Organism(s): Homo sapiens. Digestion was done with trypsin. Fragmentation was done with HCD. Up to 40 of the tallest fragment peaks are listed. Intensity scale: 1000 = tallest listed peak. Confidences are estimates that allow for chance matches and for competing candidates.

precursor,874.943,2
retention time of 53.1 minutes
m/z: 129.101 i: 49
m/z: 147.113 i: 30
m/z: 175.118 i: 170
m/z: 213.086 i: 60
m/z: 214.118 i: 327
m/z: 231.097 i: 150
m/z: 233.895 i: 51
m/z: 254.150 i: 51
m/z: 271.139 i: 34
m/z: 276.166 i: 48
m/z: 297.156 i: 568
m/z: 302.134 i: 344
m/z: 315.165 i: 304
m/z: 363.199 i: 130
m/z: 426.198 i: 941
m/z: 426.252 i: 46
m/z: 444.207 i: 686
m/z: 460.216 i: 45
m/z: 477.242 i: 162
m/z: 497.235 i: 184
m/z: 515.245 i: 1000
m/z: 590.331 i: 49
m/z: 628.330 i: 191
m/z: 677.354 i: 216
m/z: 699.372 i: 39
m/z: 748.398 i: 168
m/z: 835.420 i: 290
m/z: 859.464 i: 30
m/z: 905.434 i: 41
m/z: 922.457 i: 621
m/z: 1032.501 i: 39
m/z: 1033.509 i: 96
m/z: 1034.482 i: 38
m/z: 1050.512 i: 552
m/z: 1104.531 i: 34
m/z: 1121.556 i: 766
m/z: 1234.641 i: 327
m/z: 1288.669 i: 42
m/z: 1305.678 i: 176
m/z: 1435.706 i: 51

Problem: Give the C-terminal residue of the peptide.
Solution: That is arginine (R).

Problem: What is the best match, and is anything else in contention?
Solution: (carb)-GLTEALAQSSASLNSTR (prob. 99%)

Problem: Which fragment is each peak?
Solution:
m/z 175.118: y1 +R
m/z 276.166: y2 +T
m/z 363.199: y3 +S
m/z 477.242: y4 +N
m/z 590.331: y5 +L
m/z 677.354: y6 +S
m/z 748.398: y7 +A
m/z 835.420: y8 +S
m/z 922.457: y9 +S
m/z 1050.512: y10 +Q
m/z 1121.556: y11 +A
m/z 1234.641: y12 +L
m/z 1305.678: y13 +A
m/z 214.118: b2 +(carb)-GL
m/z 315.165: b3 +T
m/z 444.207: b4 +E
m/z 515.245: b5 +A
m/z 628.330: b6 +L
m/z 699.372: b7 +A
m/z 460.216: y4-NH3
m/z 905.434: y9-NH3
m/z 1032.501: y10-H2O
m/z 1104.531: y11-NH3
m/z 297.156: b3-H2O
m/z 426.198: b4-H2O
m/z 497.235: b5-H2O
m/z 213.086: int TE-H2O
m/z 231.097: int TE
m/z 302.134: int TEA